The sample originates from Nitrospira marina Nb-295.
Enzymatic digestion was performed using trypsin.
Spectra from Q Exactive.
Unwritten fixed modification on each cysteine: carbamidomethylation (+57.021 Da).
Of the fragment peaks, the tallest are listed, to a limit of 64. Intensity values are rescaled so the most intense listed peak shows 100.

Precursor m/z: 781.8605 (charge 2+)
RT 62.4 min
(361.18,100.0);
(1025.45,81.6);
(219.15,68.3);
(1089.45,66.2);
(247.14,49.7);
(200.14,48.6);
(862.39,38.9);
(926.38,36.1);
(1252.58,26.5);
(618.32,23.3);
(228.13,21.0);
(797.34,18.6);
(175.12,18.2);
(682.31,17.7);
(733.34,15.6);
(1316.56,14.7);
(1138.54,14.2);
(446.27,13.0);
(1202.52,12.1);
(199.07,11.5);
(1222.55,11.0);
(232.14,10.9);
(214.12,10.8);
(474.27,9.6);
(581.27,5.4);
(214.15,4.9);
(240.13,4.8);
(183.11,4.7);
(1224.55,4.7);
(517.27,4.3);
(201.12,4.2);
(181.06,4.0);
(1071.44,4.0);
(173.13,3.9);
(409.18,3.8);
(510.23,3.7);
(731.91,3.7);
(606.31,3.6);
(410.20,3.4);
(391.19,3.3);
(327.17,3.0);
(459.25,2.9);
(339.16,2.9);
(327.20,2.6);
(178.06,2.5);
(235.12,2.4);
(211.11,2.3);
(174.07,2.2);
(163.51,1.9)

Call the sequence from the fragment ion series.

Charge 2+ and m/z 781.8605 put the neutral mass of the precursor at 1561.706 Da.

Here is the y series, read from the C-terminus and starting from water plus a proton (19.018):
y1 175.12: +156.10 = R
y3 409.18: +234.06 = a gap that may be M(+15.99) + S (this step gives no order)
y4 510.23: +101.05 = T
y5 581.27: +71.04 = A
y6 682.31: +101.04 = T
y7 797.34: +115.03 = D
y8 926.38: +129.04 = E
y9 1089.45: +163.07 = Y
y10 1202.52: +113.07 = L/I
y11 1316.56: +114.04 = N
From the final y ion to the whole peptide (MH+): 246.15 = a gap that may be F + V (this step gives no order)

Starting from a proton (1.007), the b series reads from the N-terminus:
b2 247.14: +246.13 = a gap that may be F + V (this step gives no order)
b3 361.18: +114.04 = N
b4 474.27: +113.09 = L/I

Sequence with mass gaps: {246.13}NLYEDTAT{234.06}R. Mass does not tell L from I, so L stands for either.

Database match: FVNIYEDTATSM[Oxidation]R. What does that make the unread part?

Gap 246.13 -> FV (246.137)
Gap 234.06 -> SM[Oxidation] (234.067)
The whole peptide comes to 1561.708 Da, against 1561.706 measured.

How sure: 99%
Peaks accounted for: y1 (175.12) | y3 (409.18) | y4 (510.23) | y5 (581.27) | y6 (682.31) | y7 (797.34) | y8 (926.38) | y9 (1089.45) | y10 (1202.52) | y11 (1316.56) | b2 (247.14) | b3 (361.18) | b4 (474.27) | y5-CH4SO (517.27) | y6-CH4SO (618.32) | y7-CH4SO (733.34) | y8-CH4SO (862.39) | y9-CH4SO (1025.45) | y9-H2O (1071.44) | y10-CH4SO (1138.54) | y11-CH4SO (1252.58) | b11-NH3 (1224.55) | a2 (219.15) | a4 (446.27) | int NI-CO (200.14) | int VN (214.12) | int NI (228.13) | int VNI (327.20) | int NIY (391.19)